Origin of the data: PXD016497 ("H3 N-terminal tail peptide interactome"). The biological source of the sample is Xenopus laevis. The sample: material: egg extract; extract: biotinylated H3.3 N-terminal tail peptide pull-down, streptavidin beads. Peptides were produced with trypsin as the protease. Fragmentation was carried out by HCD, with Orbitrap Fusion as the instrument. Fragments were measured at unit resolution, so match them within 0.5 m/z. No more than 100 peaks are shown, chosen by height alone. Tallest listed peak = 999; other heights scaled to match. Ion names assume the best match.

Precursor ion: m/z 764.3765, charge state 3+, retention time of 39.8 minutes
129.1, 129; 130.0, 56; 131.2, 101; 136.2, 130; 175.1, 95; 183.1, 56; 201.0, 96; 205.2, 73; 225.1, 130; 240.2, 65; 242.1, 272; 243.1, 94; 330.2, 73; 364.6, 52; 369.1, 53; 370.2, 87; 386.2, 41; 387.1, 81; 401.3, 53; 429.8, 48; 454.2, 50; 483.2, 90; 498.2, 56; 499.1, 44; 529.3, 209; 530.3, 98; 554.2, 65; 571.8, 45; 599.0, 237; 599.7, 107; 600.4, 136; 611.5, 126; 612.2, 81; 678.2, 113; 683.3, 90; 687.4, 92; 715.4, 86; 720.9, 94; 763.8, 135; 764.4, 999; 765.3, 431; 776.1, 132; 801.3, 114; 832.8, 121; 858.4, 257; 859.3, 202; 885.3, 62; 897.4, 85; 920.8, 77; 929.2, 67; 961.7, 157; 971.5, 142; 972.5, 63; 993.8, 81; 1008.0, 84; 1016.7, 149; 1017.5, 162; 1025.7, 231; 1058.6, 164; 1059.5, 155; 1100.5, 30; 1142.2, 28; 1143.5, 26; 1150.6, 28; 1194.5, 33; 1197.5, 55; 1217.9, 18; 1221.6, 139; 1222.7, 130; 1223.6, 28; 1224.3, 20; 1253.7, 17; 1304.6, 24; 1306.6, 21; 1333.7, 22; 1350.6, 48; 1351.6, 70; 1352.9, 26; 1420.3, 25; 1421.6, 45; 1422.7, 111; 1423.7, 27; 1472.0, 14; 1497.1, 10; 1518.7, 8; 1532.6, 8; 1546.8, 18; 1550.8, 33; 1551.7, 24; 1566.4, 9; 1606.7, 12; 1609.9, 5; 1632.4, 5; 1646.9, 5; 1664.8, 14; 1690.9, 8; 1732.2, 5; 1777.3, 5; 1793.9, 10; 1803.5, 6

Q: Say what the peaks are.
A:
242.1	b_2
858.4	y_8
1025.7	y_18^2+
529.3	y_4
1058.6	y_10
961.7	y_17^2+
971.5	y_9
1221.6	y_11
600.4	y_5
776.1	y_14^2+
136.2	Imm-Y
1222.7	y_11 13C
611.5	y_11^2+
832.8	y_15^2+
801.3	y_7
530.3	y_4 13C
175.1	y_1
687.4	y_6
370.2	b_3
897.4	y_16^2+
972.5	y_9 13C
401.3	y_7^2+
429.8	y_8^2+
1350.6	y_12
1421.6	y_13
1550.8	y_14
1551.7	y_14 13C

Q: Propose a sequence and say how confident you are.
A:
1) IQQEELEAEYSLGNSAPKER: 0.99

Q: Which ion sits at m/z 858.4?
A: The ion observed at m/z 858.4 is y_8. It represents the last 8 residues (GNSAPKER), charge 1+.

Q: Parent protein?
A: Bystin (XELAEV_18014885mg, A0A974HVV3), residues 63 to 82 (shared; other genes: 1).

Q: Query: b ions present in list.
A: b2 and b3.